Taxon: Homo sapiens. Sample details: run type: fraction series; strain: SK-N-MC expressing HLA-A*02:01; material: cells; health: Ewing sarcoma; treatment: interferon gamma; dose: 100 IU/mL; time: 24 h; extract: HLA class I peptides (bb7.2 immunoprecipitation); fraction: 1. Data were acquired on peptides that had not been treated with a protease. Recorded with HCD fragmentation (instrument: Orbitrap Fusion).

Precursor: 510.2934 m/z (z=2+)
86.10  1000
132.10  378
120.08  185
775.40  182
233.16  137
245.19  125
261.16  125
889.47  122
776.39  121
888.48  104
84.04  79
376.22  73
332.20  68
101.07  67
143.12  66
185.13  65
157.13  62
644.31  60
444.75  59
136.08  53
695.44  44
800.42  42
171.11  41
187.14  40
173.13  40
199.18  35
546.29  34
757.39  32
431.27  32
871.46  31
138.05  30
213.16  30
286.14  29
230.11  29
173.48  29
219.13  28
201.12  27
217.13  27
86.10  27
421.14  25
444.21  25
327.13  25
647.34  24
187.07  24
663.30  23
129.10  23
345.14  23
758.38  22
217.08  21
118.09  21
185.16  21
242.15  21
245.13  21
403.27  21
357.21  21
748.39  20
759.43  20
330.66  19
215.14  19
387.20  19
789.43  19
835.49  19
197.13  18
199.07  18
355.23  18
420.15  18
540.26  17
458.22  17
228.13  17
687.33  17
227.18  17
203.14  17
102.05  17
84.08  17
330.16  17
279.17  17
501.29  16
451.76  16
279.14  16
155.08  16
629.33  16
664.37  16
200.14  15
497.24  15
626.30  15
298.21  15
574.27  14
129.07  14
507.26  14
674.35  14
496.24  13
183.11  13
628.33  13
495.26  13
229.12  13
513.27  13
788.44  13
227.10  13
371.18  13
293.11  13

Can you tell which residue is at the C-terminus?
The residue is leucine or isoleucine (L/I).

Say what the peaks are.
y(1) +L at 132.10; y(2) +L at 245.19; y(7) at 759.43; b(2) +FL at 261.16; b(3) +A at 332.20; b(4) +V at 431.27; b(5) +D at 546.29; b(6) +T at 647.34; b(7) +Q at 775.40; b(8) +L at 888.48; y(2)-H2O at 227.18; y(3)-H2O at 355.23; b(6)-H2O at 629.33; b(7)-H2O at 757.39; b(7)-NH3 at 758.38; b(8)-NH3 at 871.46; a(2) at 233.16; a(4) at 403.27; precursor-H2O++ at 501.29; internal AV-CO at 143.12; internal LA-CO at 157.13; internal AV at 171.11; internal LA at 185.13; internal DT-H2O at 199.07; internal DT at 217.08; internal TQ at 230.11; internal QL at 242.15; internal AVD at 286.14; internal DTQ-H2O at 327.13; internal DTQ at 345.14; internal DTQL at 458.22; immonium Q-NH3 at 84.04; immonium L/I at 86.10; immonium Q at 101.07; immonium F at 120.08

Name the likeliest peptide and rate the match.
{"FLAVDTQLL": "99%"}
Another precursor seems to contribute: QVGEVMPFI [z=2] - b(2) at 228.13; y(2) at 279.17; y(3) at 376.22; y(4) at 507.26; b(5) at 513.27; b(6) at 644.31